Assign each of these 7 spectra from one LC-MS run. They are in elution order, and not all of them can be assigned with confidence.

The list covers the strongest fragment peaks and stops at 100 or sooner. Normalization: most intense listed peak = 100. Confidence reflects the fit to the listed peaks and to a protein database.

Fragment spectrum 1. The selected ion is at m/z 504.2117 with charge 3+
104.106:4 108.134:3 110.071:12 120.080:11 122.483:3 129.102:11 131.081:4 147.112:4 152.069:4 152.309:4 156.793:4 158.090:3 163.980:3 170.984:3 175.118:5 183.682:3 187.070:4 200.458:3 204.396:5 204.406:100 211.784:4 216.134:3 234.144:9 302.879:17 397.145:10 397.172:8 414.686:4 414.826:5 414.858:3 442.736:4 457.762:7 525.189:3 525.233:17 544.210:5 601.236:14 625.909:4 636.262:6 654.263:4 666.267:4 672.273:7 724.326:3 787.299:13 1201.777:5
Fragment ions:
y1 +K: 147.112
y2 +S: 234.144
y3 +M(diox): 397.172
y5 +GA: 525.233
y7 +AQ: 724.326
b4: 397.145
b5 +F: 544.210
b6 +G: 601.236
b7 +A: 672.273
b8 +D: 787.299
y1-H2O: 129.102
y2-H2O: 216.134
y6-NH3: 636.262
b7-H2O: 654.263
imm H: 110.071
imm F: 120.080
ID: HSGDFGADAQGAM(diox)SK
Assignment confidence: very likely
Could also be: -
Elemental formula: C60H91N19O25S | Measured neutral mass: 1509.613 Da

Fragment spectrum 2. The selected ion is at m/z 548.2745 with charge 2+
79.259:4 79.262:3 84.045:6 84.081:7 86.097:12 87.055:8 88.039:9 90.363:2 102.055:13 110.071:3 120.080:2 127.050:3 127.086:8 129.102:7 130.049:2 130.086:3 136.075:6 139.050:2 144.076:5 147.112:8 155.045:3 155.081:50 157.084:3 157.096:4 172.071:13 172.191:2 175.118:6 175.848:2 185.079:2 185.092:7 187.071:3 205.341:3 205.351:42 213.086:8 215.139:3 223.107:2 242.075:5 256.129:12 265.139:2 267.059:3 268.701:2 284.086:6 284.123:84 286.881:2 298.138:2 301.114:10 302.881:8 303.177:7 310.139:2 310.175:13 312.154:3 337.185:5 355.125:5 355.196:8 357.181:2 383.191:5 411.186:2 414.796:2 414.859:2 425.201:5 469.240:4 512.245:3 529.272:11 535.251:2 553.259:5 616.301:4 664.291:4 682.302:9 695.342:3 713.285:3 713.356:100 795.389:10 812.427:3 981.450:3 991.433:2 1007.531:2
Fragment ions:
y1 +R: 175.118
y3 +AG: 303.177
y5 +PE: 529.272
y5++: 265.139
y6 +S: 616.301
y7 +P: 713.356
y7++: 357.181
y8 +V: 812.427
b2 +(+26)-AG: 155.081
b3 +E: 284.123
b4 +V: 383.191
y5-NH3: 512.245
y7-H2O: 695.342
a2: 127.086
a3: 256.129
a4: 355.196
int(PS-CO): 157.096
int(PS): 185.092
int(GE): 187.071
int(PEA): 298.138
int(PSPE): 411.186
imm E-H2O: 84.045
imm E: 102.055
ID: (+26)-AGEVPSPEAGR
Assignment confidence: very likely
Could also be: -
Measured neutral mass: 1094.534 Da

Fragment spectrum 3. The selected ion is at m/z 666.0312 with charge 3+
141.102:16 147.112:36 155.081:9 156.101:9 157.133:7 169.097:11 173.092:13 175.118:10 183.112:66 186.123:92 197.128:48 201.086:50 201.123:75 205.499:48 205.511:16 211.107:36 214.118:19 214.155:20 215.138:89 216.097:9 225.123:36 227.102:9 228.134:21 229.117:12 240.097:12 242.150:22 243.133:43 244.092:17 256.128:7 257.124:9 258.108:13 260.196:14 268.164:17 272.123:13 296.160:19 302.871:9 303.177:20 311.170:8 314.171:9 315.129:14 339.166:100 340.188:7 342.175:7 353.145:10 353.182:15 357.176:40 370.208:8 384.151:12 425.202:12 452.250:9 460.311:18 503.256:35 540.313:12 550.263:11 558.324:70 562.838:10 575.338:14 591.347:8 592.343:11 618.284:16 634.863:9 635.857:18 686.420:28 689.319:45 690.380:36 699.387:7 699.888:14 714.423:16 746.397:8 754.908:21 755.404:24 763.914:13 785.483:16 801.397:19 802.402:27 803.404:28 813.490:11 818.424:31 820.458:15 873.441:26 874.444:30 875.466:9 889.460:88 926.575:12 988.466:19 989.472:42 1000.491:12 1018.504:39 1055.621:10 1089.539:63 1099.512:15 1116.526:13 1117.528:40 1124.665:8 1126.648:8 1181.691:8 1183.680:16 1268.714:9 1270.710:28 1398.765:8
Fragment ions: no assignments
ID: unknown
Measured neutral mass: 1995.072 Da

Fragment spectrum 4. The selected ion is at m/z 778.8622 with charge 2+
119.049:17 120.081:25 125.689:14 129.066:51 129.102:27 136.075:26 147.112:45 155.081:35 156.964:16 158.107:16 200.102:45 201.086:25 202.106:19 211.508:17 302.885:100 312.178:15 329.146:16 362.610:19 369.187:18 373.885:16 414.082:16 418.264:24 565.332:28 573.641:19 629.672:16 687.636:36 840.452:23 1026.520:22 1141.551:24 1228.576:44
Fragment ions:
y1 +K: 147.112
y4 +TGI: 418.264
y5 +F: 565.332
y7 +FQ: 840.452
y9 +GQ(deam): 1026.520
y10 +D: 1141.551
y11 +S: 1228.576
b2 +AG: 129.066
b3 +A: 200.102
b4 +E: 329.146
y1-H2O: 129.102
int(AE): 201.086
imm F: 120.081
ID: AGAESDGQ(deam)FQFTGIK
Assignment confidence: very likely
Could also be: -
Elemental formula: C68H101N17O25 | Measured neutral mass: 1555.710 Da

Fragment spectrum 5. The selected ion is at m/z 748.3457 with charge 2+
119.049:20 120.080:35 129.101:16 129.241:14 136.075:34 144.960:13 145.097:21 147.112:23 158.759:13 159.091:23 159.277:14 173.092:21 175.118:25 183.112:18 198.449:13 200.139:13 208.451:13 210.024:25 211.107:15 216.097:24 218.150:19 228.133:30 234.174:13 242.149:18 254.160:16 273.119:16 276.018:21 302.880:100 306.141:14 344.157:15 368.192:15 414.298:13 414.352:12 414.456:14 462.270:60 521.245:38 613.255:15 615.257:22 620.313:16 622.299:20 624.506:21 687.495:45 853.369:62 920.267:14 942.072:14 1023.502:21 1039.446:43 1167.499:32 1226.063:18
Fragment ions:
y1 +K: 147.112
y2 +A: 218.150
y4 +PF: 462.270
y5 +C(cam): 622.299
y7 +GC(pam): 853.369
y8 +W: 1039.446
y10 +GA: 1167.499
b2 +LN: 228.133
y1-H2O: 129.101
b2-NH3: 211.107
b4-H2O: 368.192
a2: 200.139
int(NTG): 273.119
int(NTGA): 344.157
imm F: 120.080
imm W: 159.091
ID: LNTGAWGC(pam)C(cam)PFAK
Assignment confidence: likely
Could also be: -
Measured neutral mass: 1494.677 Da

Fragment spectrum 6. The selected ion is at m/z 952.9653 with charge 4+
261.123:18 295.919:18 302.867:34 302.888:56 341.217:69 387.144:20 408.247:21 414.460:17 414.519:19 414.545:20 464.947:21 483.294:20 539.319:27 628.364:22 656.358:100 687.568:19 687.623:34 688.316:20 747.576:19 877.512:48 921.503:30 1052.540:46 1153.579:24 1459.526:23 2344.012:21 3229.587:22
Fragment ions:
y3 +PPK: 341.217
y5 +PT: 539.319
y8 +PQL: 877.512
y10 +EM(ox): 1153.579
b6: 656.358
b9 +PPA: 921.503
b10 +M: 1052.540
a6: 628.364
ID: KAEEVVPPAMYQFSQYVC(cam)QQTGLEM(ox)PQLPTPPK via the M+1 peak
Assignment confidence: toss-up
Could also be: -
Measured neutral mass: 3807.832 Da (M+1 peak)

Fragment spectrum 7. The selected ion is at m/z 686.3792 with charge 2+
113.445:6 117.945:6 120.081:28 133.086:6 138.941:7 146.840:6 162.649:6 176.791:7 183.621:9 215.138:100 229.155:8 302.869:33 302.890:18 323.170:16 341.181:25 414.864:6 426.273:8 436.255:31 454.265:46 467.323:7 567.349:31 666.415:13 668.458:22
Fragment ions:
y2 +PV: 215.138
b4: 341.181
b5 +L: 454.265
b6 +I: 567.349
b7 +V: 666.415
b4-H2O: 323.170
b5-H2O: 436.255
a5: 426.273
imm F: 120.081
ID: (+26)-LGGSLIVAFEGSPV
Assignment confidence: toss-up
Could also be: -
Measured neutral mass: 1370.744 Da

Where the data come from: The sample material stems from Mus musculus. Heart lysates in RIPA buffer immunoprecipitated with anti-DBT, anti-MCCA or IgG on protein G beads; tryptic peptides analysed label-free by nanoLC C18 on Q Exactive HF, positive ESI, data-dependent acquisition. The sample: genotype: wild type; treatment: IgG control pull-down. Digestion: trypsin. Fragmented using HCD.